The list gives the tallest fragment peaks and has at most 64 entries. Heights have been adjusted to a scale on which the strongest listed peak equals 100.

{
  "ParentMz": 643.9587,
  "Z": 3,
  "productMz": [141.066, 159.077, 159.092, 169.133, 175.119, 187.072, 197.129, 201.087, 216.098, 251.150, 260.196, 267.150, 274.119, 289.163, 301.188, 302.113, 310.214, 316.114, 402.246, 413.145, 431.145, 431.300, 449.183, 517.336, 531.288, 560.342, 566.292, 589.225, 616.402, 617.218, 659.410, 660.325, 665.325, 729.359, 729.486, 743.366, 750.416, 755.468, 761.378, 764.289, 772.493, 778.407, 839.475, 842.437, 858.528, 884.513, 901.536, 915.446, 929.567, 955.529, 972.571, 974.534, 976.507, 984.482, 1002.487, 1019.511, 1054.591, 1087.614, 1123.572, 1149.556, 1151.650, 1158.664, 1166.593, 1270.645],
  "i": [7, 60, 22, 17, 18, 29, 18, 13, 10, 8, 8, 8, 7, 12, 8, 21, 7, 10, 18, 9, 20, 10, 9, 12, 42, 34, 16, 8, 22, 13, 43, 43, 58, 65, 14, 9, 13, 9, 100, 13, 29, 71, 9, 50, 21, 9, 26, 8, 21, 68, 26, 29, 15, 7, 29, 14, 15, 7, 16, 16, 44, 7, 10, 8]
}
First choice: DAEDWFFSK[Carbamyl]TEELNR - very likely
Mods: carbamylation on K9
Elemental formula: C85H120N22O30
Monoisotopic mass: 1928.8541 Da
Precursor mass error: +0.1 ppm
Intensity explained: 35%
Species: Homo sapiens
Assigned peaks:
| m/z | ion |
|---|---|
| 159.077 | a2 |
| 159.092 | immonium W |
| 175.119 | y1 |
| 187.072 | b2 |
| 289.163 | y2 |
| 316.114 | b3 |
| 402.246 | y3 |
| 431.145 | b4 |
| 449.183 | int DWF |
| 531.288 | y4 |
| 589.225 | a5 |
| 617.218 | b5 |
| 660.325 | y5 |
| 743.366 | y6-H2O |
| 761.378 | y6 |
| 764.289 | b6 |
| 915.446 | y7-NH3 |
| 1002.487 | y8-NH3 |
| 1019.511 | y8 |
| 1149.556 | y9-NH3 |

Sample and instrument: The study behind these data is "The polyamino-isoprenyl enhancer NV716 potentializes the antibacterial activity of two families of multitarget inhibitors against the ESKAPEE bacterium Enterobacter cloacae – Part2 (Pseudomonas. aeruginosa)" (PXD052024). The sample was prepared from Pseudomonas aeruginosa BWHPSA046. Experimental condition: strain: PAO1; material: total cell lysate; extract: streptavidin enrichment of desthiobiotin-clicked proteins. Proteins were subjected to digestion with trypsin. The data come from Q Exactive Plus. Fragment m/z values are singly charged equivalents where a charge could be assigned, and as recorded otherwise.